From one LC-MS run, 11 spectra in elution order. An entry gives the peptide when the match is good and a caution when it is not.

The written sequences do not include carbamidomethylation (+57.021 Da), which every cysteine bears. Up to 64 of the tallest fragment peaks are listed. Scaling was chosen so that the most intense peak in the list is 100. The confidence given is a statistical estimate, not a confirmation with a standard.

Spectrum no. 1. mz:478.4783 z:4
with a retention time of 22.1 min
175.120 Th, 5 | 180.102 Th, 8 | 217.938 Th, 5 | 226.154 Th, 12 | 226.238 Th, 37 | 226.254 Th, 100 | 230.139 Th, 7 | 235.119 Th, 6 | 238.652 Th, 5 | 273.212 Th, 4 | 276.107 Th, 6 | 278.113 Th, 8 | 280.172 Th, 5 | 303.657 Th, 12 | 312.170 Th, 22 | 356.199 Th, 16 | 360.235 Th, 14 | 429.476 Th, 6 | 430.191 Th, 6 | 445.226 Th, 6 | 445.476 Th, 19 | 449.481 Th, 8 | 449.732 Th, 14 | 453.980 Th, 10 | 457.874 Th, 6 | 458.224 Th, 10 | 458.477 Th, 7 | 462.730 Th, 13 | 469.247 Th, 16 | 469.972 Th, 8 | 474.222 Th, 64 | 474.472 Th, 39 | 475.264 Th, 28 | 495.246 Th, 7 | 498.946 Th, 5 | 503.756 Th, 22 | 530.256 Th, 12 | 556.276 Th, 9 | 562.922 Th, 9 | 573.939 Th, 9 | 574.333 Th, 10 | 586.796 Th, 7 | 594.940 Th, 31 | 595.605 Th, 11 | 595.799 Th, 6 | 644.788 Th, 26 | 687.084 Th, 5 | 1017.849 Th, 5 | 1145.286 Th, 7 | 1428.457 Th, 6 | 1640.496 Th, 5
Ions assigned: y1 +R = 175.120, y3 +GK = 360.235, y4 +D = 475.264, y5 +V = 574.333, y6^2+ +H = 356.199, y8^2+ +PE = 469.247, y11^2+ +PSS(ph) = 644.788, y11^3+ = 430.191, y15^3+ = 594.940, b2 +KP = 226.154, b4^2+ +HL = 238.652, b5^2+ +M(ox) = 312.170, y9-H3PO4^2+ = 503.756, y11-H3PO4^2+ = 595.799, b4-NH3^2+ = 230.139, b5-NH3^2+ = 303.657, precursor-H3PO4^4+ = 453.980, precursor-NH3^4+ = 474.222, int. PH = 235.119, precursor-NH3^4+ iso1 = 474.472
Proposed peptide: KPHLM(ox)PSS(ph)PEHVDGKR
How sure: confident, 98%
Calculated mass: 1909.8870 Da

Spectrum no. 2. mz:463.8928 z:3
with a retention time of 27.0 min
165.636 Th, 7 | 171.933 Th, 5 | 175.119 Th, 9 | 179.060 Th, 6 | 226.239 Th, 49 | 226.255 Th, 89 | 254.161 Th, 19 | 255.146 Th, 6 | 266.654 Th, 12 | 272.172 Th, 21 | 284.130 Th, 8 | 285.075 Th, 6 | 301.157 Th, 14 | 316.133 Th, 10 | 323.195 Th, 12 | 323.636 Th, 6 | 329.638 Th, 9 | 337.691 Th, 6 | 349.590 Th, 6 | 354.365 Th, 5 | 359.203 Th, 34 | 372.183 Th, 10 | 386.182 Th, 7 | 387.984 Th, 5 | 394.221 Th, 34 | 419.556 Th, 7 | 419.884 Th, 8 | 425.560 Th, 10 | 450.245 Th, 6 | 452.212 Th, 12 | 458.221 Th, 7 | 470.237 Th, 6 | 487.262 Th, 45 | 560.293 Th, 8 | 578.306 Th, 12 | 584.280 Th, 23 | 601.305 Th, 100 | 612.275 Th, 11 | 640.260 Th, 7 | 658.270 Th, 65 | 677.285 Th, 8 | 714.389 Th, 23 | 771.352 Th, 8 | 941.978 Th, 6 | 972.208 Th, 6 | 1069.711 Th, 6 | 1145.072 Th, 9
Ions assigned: y1 +R = 175.119, y2 +P = 272.172, y3 +S = 359.203, y4 +Q = 487.262, y5 +N = 601.305, y5^2+ = 301.157, y6 +L = 714.389, b2 +RP = 254.161, b8^2+ = 452.212, y2-NH3 = 255.146, y4-NH3 = 470.237, y5-NH3 = 584.280, b4-H3PO4 = 394.221, b6-H3PO4 = 578.306, b6-H2O = 658.270, b6-H2O^2+ = 329.638, b7-H2O = 771.352, b7-H2O^2+ = 386.182, precursor-NH3^3+ = 458.221
Proposed peptide: RPGT(ph)PSLNQSPR
How sure: confident, 99%
Calculated mass: 1388.6562 Da

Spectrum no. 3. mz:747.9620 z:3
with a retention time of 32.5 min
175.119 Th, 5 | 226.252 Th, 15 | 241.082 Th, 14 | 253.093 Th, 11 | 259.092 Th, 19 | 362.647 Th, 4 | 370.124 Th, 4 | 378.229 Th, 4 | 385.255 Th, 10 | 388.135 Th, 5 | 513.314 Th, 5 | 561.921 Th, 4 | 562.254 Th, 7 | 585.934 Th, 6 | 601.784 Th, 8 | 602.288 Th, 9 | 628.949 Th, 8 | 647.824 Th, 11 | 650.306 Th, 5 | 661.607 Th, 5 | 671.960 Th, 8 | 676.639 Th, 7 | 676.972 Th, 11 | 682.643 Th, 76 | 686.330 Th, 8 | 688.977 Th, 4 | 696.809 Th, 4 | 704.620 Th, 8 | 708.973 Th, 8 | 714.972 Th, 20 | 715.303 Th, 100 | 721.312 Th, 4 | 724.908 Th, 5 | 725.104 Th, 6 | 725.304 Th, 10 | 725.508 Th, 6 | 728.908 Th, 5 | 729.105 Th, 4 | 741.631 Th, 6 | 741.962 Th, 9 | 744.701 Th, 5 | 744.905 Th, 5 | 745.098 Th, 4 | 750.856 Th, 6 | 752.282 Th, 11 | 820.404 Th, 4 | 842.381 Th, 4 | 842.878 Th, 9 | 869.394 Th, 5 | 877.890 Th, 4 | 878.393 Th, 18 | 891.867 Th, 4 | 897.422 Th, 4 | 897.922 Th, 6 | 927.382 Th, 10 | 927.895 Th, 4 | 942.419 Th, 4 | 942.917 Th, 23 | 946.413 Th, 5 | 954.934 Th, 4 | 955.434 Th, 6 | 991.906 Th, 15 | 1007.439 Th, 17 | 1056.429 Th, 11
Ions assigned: y1 +R = 175.119, y3 +PL = 385.255, y4 +Q = 513.314, y6^2+ +NK = 378.229, y11^2+ = 696.809, b2 +HD = 253.093, y11-H3PO4^2+ = 647.824, y16-H3PO4^2+ = 946.413, b7-H3PO4 = 752.282, precursor-H3PO4^3+ = 715.303, precursor-H2O^3+ = 741.962
Proposed peptide: HDS(ph)DVSEPES(ph)EDNKQPLR
How sure: tentative, 45%
Alternatives: HDSDVS(ph)EPES(ph)EDNKQPLR, tentative, 45%
The doubt is over which residue is modified.

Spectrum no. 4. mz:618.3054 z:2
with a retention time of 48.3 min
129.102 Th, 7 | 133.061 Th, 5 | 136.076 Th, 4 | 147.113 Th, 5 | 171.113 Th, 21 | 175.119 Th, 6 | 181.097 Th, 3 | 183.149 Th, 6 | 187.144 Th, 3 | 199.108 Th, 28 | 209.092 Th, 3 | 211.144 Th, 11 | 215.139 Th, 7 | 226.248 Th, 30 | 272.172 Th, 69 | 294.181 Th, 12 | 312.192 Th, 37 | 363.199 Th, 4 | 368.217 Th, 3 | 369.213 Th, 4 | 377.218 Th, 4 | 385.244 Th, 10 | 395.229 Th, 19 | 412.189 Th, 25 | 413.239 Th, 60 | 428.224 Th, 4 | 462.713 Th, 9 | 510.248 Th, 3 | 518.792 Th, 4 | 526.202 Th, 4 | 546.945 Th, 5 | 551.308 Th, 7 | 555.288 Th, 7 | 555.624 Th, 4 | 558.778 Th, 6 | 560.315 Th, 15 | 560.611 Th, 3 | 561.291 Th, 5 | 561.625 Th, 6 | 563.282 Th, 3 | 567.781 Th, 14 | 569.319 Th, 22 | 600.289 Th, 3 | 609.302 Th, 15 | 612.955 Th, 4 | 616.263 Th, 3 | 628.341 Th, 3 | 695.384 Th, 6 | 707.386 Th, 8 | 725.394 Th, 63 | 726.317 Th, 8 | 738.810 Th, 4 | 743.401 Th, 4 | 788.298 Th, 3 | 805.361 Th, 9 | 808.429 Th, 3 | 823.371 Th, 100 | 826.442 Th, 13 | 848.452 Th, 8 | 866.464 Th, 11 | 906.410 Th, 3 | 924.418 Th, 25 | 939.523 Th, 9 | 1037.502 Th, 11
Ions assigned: y1 +R = 175.119, y2 +P = 272.172, y4 +SS(ph) = 526.202, y6 +TV = 726.317, y7 +P = 823.371, y7^2+ = 412.189, y8 +T = 924.418, y8^2+ = 462.713, y9 +L = 1037.502, y10^2+ +P = 567.781, b2 +TP = 199.108, b3 +L = 312.192, b4 +T = 413.239, y4-H3PO4 = 428.224, y6-H3PO4 = 628.341, y7-H3PO4 = 725.394, y7-H2O = 805.361, y7-H3PO4^2+ = 363.199, y8-H3PO4 = 826.442, y8-H2O = 906.410, y9-H3PO4 = 939.523, y9-H2O^2+ = 510.248, y10-H3PO4^2+ = 518.792, y10-H2O^2+ = 558.778, b2-H2O = 181.097, b3-H2O = 294.181, b4-H2O = 395.229, b9-H3PO4 = 866.464, a2 = 171.113, a4 = 385.244, precursor-H3PO4^2+ = 569.319, precursor-H2O^2+ = 609.302, int. PL-CO = 183.149, int. LT-CO = 187.144, int. PL = 211.144, int. LT = 215.139
Proposed peptide: TPLTPTVSS(ph)PR
How sure: fairly confident, 85%
Alternatives: TPLTPTVS(ph)SPR, doubtful, 10%
The doubt is over which residue is modified.
Calculated mass: 1234.5959 Da

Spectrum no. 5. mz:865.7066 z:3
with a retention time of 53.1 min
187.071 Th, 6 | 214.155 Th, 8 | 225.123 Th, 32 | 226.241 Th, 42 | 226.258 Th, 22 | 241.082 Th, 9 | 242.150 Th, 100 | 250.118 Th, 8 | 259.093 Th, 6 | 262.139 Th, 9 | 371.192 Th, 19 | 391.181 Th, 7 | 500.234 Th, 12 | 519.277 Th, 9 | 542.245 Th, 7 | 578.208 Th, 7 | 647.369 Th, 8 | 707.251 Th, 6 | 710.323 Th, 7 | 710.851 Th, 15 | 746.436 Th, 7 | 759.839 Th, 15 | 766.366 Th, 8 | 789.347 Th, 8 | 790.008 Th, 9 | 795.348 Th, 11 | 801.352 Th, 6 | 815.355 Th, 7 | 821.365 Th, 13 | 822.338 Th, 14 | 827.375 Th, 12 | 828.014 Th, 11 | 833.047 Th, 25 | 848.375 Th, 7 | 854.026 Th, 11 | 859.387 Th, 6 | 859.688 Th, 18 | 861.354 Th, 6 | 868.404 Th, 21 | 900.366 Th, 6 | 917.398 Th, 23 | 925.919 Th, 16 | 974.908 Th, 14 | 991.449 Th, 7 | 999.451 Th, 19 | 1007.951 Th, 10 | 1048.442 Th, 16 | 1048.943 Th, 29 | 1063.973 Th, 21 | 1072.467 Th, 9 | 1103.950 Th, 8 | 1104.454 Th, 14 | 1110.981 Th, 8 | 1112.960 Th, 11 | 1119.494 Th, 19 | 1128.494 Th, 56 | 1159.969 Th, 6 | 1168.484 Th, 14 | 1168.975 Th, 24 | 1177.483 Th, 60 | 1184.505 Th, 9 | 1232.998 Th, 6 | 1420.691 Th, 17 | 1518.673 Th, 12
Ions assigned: y2 +DK = 262.139, y3 +E = 391.181, y4 +K = 519.277, y5 +K = 647.369, y6 +V = 746.436, y12 = 1518.673, y12^2+ = 759.839, y15^2+ +GEE = 917.398, y16^2+ +D = 974.908, y17^2+ +F = 1048.442, y18^2+ +E = 1112.960, y19^2+ +E = 1177.483, y20^3+ +Q = 828.014, b2 +LQ = 242.150, b3 +E = 371.192, b4 +E = 500.234, y12-H3PO4 = 1420.691, y12-H3PO4^2+ = 710.851, y13-H2O^2+ = 815.355, y15-H3PO4^2+ = 868.404, y16-H3PO4^2+ = 925.919, y17-H3PO4^2+ = 999.451, y18-H3PO4^2+ = 1063.973, y18-H2O^2+ = 1103.950, y18-NH3^2+ = 1104.454, y19-H3PO4^2+ = 1128.494, y19-H2O^2+ = 1168.484, y19-NH3^2+ = 1168.975, y20-NH3^2+ = 1232.998, b2-NH3 = 225.123, a2 = 214.155, precursor-H3PO4^3+ = 833.047, int. GE = 187.071, int. EE-H2O = 241.082, int. EE = 259.093, y17^2+ iso1 = 1048.943
Proposed peptide: LQEEFDGEEPTES(ph)YDVKKEDK
How sure: leaning, 75%
Alternatives: LQEEFDGEEPT(ph)ESYDVKKEDK, doubtful, 20%
The doubt is over which residue is modified.

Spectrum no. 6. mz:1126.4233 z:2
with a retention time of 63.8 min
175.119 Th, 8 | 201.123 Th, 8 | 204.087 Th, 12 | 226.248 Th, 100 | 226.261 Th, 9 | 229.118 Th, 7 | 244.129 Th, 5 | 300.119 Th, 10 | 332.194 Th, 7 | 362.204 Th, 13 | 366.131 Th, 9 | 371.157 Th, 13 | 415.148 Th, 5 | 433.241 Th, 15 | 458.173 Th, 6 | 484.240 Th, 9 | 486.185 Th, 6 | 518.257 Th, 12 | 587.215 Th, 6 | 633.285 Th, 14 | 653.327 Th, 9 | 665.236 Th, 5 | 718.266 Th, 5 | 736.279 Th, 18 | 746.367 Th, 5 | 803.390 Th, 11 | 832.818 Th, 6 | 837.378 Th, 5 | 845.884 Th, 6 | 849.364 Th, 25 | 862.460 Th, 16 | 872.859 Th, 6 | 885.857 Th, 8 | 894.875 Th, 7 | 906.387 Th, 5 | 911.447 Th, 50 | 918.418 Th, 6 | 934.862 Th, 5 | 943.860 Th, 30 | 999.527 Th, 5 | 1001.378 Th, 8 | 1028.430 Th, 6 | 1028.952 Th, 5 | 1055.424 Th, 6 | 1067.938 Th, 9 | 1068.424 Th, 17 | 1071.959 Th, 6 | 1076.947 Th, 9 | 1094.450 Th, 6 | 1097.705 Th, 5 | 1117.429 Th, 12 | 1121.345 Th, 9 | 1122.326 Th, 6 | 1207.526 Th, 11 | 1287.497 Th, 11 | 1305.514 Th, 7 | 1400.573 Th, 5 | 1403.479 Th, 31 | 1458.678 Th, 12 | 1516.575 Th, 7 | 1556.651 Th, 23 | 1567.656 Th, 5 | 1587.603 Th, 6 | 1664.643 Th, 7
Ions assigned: y4 = 362.204, y5 +A = 433.241, y7 +GY = 653.327, y13 = 1403.479, y14 +I = 1516.575, y15 +A = 1587.603, y18^2+ +PSD = 943.860, y19^2+ +D = 1001.378, b3 +SYD = 366.131, b6 +PSD = 665.236, b7 +A = 736.279, b8 +I = 849.364, b9 +G = 906.387, y13-H3PO4 = 1305.514, y18-H3PO4^2+ = 894.875, y18-H2O^2+ = 934.862, b7-H2O = 718.266, int. DPS = 300.119, int. PSDA = 371.157, int. DPSD = 415.148, int. PSDAI = 484.240
Proposed peptide: SYDPSDAIGTS(ph)S(ph)EEGYAGASK
How sure: tentative, 55%
Alternatives: SYDPSDAIGT(ph)SS(ph)EEGYAGASK, doubtful, 20%; SYDPSDAIGT(ph)S(ph)SEEGYAGASK, doubtful, 15%
The doubt is over which residue is modified.

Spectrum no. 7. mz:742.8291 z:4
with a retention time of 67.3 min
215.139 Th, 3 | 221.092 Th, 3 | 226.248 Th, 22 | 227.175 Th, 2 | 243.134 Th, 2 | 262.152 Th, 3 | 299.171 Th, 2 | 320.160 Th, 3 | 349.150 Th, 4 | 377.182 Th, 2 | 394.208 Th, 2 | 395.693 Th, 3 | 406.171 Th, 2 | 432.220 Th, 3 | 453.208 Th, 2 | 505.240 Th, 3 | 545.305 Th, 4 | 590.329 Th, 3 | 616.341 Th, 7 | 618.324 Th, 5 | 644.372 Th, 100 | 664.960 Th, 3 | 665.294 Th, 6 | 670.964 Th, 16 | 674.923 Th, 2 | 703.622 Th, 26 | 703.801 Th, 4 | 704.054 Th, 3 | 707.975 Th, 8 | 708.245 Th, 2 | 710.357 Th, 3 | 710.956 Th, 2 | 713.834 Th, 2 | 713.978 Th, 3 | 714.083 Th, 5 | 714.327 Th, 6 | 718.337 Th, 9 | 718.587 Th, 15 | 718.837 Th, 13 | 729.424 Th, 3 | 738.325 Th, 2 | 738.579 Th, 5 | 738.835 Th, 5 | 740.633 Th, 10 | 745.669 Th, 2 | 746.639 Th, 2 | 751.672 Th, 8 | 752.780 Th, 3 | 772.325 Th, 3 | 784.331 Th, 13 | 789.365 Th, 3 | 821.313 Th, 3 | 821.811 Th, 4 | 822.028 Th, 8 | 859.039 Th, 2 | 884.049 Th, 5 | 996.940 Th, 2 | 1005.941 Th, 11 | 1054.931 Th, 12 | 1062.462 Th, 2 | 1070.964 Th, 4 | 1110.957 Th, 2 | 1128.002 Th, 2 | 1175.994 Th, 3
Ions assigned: y2 +SR = 262.152, y6^2+ = 395.693, y7^2+ +D = 453.208, y12^2+ = 752.780, y13^2+ +H = 821.313, y17^2+ = 1054.931, y17^3+ = 703.622, y18^3+ +E = 746.639, y19^2+ +L = 1175.994, y19^3+ = 784.331, y20^3+ +I = 822.028, b3 +VGY = 320.160, b4 +G = 377.182, b5 +Q = 505.240, b6 +I = 618.324, y13-H3PO4^2+ = 772.325, y17-H3PO4^2+ = 1005.941, a6 = 590.329, precursor-H3PO4^4+ = 718.337, precursor-H2O^4+ = 738.325, precursor-NH3^4+ = 738.579, int. GQI = 299.171, int. YGQ = 349.150, int. GYGQ = 406.171, precursor-H3PO4^4+ iso1 = 718.587, precursor-H3PO4^4+ iso2 = 718.837, precursor-NH3^4+ iso1 = 738.835, y13^2+ iso1 = 821.811
Proposed peptide: VGYGQILEPEQIHDES(ph)STDNERESR
How sure: tentative, 40%
Alternatives: VGYGQILEPEQIHDESS(ph)TDNERESR, doubtful, 35%; VGYGQILEPEQIHDESST(ph)DNERESR, doubtful, 15%
The doubt is over which residue is modified.

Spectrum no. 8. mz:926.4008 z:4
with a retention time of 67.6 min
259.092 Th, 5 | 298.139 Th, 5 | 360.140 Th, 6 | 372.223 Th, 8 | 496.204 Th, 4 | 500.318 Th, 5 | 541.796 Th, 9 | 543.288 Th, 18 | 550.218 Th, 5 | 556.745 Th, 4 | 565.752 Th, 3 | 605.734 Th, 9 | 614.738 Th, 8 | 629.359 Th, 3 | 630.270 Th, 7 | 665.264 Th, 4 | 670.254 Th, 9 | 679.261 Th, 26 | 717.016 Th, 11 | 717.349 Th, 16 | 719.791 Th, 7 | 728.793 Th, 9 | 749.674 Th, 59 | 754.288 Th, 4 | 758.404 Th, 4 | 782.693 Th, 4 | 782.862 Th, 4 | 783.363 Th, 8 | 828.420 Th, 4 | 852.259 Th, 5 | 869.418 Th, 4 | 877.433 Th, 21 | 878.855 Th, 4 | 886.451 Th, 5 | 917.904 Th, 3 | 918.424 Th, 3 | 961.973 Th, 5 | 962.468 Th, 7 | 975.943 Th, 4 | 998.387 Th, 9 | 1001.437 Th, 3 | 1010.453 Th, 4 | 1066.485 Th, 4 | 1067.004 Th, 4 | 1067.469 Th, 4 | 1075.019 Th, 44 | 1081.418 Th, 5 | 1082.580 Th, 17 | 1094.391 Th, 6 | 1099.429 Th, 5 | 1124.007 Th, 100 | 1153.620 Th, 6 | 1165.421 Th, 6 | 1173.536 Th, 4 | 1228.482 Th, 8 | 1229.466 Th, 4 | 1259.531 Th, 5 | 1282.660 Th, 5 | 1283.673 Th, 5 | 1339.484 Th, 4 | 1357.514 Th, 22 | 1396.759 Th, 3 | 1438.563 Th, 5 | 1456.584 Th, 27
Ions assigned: y3 +PQK = 372.223, y4 +K = 500.318, y5 +E = 629.359, y6 +E = 758.404, y7 +Q = 886.451, y9 +PV = 1082.580, y9^2+ = 541.796, y10 +A = 1153.620, y11 +E = 1282.660, y19^2+ = 1124.007, y19^3+ = 749.674, y20^2+ +V = 1173.536, y20^3+ = 782.693, b9 = 998.387, b10 +T = 1099.429, b10^2+ = 550.218, b11 +E = 1228.482, b11^2+ = 614.738, b12 +E = 1357.514, b12^2+ = 679.261, b13 +V = 1456.584, b13^2+ = 728.793, y17-H3PO4^2+ = 961.973, y18-H2O^2+ = 1066.485, y19-H3PO4^2+ = 1075.019, b10-H2O = 1081.418, b11-H3PO4^2+ = 565.752, b11-H2O^2+ = 605.734, b12-H3PO4 = 1259.531, b12-H3PO4^2+ = 630.270, b12-H2O^2+ = 670.254, b13-H2O = 1438.563, b13-H2O^2+ = 719.791, int. EE = 259.092, int. PEA = 298.139, int. ETE = 360.140, y17-H3PO4^2+ iso1 = 962.468, y11 iso1 = 1283.673
Proposed peptide: KTGGNT(ph)ETETEEVPEAS(ph)EEEIEAPVQEEKPQK
How sure: tentative, 40%
Alternatives: KT(ph)GGNTETETEEVPEAS(ph)EEEIEAPVQEEKPQK, doubtful, 30%; KTGGNTET(ph)ETEEVPEAS(ph)EEEIEAPVQEEKPQK, doubtful, 20%; none of these, doubtful, 10%
The doubt is over which residue is modified.

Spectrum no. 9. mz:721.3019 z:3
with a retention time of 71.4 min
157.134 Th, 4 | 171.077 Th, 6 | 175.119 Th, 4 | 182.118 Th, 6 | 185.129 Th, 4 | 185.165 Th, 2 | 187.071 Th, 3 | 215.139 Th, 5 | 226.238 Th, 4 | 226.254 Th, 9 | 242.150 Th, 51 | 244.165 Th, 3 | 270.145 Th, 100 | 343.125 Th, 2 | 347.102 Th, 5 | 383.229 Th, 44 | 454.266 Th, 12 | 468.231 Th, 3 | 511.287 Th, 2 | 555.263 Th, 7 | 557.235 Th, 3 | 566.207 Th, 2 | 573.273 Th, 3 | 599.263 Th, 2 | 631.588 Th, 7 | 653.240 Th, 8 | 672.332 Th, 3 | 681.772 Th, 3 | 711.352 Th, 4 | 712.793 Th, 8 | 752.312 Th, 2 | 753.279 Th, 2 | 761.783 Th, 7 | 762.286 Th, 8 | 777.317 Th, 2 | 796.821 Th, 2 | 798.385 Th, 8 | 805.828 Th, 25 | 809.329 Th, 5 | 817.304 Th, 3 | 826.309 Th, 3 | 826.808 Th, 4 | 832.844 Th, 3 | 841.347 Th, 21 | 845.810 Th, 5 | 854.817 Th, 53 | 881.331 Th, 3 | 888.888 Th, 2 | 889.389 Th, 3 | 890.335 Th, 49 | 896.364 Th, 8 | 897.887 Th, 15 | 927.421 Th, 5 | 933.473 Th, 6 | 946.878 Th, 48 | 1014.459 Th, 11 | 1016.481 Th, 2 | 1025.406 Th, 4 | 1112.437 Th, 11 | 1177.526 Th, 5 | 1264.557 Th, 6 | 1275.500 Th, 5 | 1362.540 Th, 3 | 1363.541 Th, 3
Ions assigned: y1 +R = 175.119, y4 +S(ph)HS = 566.207, y5 +S = 653.240, y6 +V = 752.312, y7 +G = 809.329, y8 +S = 896.364, y9 +E = 1025.406, y10 +S = 1112.437, y11 +Y = 1275.500, y12 +S = 1362.540, y12^2+ = 681.772, y13^2+ +C = 761.783, y14^2+ +E = 826.309, y15^2+ +G = 854.817, y16^2+ +A = 890.335, y17^2+ +L = 946.878, y17^3+ = 631.588, b2 +(ac)-AG = 171.077, b3 +V = 270.145, b4 +L = 383.229, b5 +A = 454.266, b6 +G = 511.287, y4-H3PO4 = 468.231, y5-H3PO4 = 555.263, y7-H3PO4 = 711.352, y8-H3PO4 = 798.385, y9-H3PO4 = 927.421, y10-H3PO4 = 1014.459, y11-H3PO4 = 1177.526, y12-H3PO4 = 1264.557, y13-H3PO4^2+ = 712.793, y13-NH3^2+ = 753.279, y14-H3PO4^2+ = 777.317, y14-H2O^2+ = 817.304, y15-H3PO4^2+ = 805.828, y15-H2O^2+ = 845.810, y16-H3PO4^2+ = 841.347, y16-H2O^2+ = 881.331, y17-H3PO4^2+ = 897.887, a3 = 242.150, int. LA-CO = 157.134, int. LA = 185.129, int. GE = 187.071, int. GEC = 347.102, y13^2+ iso1 = 762.286, y14^2+ iso1 = 826.808, y12 iso1 = 1363.541
Proposed peptide: (ac)-AGVLAGECSYSESGVSS(ph)HSR
How sure: tentative, 55%
Alternatives: (ac)-AGVLAGECSYSESGVSSHS(ph)R, tentative, 45%
The doubt is over which residue is modified.

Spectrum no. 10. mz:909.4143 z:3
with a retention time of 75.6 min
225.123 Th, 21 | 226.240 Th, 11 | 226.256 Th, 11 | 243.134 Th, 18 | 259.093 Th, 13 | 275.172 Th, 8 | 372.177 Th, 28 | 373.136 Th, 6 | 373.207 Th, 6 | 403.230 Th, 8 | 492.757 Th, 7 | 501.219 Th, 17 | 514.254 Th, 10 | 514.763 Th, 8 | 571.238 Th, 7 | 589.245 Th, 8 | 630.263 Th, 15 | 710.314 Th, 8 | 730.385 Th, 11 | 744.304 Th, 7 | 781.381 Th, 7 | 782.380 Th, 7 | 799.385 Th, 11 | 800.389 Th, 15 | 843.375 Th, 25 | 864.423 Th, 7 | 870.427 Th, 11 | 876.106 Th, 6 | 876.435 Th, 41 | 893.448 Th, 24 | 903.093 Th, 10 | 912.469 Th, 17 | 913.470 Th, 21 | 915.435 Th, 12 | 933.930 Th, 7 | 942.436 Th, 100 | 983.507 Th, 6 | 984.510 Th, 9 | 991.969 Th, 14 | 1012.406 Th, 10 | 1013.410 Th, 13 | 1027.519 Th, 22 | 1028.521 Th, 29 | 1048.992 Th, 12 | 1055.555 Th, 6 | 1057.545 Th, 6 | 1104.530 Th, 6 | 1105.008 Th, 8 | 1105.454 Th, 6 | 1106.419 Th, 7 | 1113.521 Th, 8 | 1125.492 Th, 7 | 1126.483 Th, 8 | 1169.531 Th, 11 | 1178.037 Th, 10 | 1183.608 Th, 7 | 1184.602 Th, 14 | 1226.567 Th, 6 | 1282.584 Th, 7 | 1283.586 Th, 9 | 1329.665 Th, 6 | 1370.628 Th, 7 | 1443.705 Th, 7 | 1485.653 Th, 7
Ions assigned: y3 +PEK = 373.207, y11 = 1226.567, y12 +G = 1283.586, y13 +S = 1370.628, y14 +D = 1485.653, y18^2+ = 942.436, y19^2+ +V = 991.969, y20^2+ +N = 1048.992, y21^2+ +E = 1113.521, y22^2+ +E = 1178.037, b2 +(ac)-SI = 243.134, b3 +E = 372.177, b4 +E = 501.219, b5 +E = 630.263, b6 +N = 744.304, b7 +V = 843.375, y10-H3PO4 = 1057.545, y18-H3PO4^2+ = 893.448, y18-NH3^2+ = 933.930, y21-NH3^2+ = 1105.008, y22-NH3^2+ = 1169.531, b2-H2O = 225.123, b10-NH3 = 1125.492, int. EE = 259.093, int. EEN = 373.136, int. PTTVD = 514.254
Proposed peptide: (ac)-SIEEENVPTTVDSGAADTTVKS(ph)PEK
How sure: leaning, 70%
Alternatives: (ac)-SIEEENVPTTVDSGAADT(ph)TVKSPEK, doubtful, 15%; (ac)-SIEEENVPTTVDSGAADTT(ph)VKSPEK, doubtful, 10%
The doubt is over which residue is modified.

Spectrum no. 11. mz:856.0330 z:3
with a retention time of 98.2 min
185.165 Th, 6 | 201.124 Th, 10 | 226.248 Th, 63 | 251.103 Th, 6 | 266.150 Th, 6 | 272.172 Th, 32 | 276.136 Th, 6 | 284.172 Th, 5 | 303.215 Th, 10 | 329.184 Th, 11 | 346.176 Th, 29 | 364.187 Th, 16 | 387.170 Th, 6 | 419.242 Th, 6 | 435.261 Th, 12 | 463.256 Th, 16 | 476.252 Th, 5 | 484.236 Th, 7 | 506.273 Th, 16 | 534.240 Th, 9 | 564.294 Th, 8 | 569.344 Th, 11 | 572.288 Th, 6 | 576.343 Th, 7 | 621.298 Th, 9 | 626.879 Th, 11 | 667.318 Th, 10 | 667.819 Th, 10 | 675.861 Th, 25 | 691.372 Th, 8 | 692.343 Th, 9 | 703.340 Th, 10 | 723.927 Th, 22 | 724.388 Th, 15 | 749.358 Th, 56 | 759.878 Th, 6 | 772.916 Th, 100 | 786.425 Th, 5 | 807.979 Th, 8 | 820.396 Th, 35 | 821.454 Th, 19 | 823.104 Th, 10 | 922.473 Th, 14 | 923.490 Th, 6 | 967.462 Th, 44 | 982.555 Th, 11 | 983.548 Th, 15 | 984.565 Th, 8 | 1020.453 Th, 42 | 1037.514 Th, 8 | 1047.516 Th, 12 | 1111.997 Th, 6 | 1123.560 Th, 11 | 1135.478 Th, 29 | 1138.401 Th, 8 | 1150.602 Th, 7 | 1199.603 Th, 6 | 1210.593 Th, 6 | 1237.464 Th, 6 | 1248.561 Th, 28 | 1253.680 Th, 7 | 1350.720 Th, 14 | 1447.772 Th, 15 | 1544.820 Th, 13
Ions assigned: y3 +PFR = 419.242, y4 +S = 506.273, y5 +D = 621.298, y6 +A = 692.343, y7 +G = 749.358, y8 +A = 820.396, y9 +F = 967.462, y9^2+ = 484.236, y11 +GV = 1123.560, y12 +S = 1210.593, b4-H3PO4 = 387.170, b5-H3PO4 = 534.240, int. FAG = 276.136
Proposed peptide: AVS(ph)M(ox)FSSSTTSSSSGVFAGADSPFR
How sure: doubtful, 25%
Alternatives: AVSM(ox)FSSS(ph)TTSSSSGVFAGADSPFR, doubtful, 10%; AVSM(ox)FSS(ph)STTSSSSGVFAGADSPFR, doubtful, 10%; AVSM(ox)FS(ph)SSTTSSSSGVFAGADSPFR, doubtful, 10%; none of these, tentative, 45%
The doubt is over which residue is modified.

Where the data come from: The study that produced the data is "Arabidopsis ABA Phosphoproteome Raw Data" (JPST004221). Source organism: Arabidopsis thaliana. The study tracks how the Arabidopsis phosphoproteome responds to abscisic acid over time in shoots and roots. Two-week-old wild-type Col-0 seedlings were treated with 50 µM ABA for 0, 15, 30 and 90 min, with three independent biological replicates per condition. Sample details: strain: Col-0; genotype: wild type; material: root; treatment: abscisic acid (ABA); dose: 50 µM; time: 0 min; extract: phosphopeptide enrichment (HAMMOC). Peptides were generated by digestion with trypsin. Instrument and fragmentation method: Q Exactive, HCD.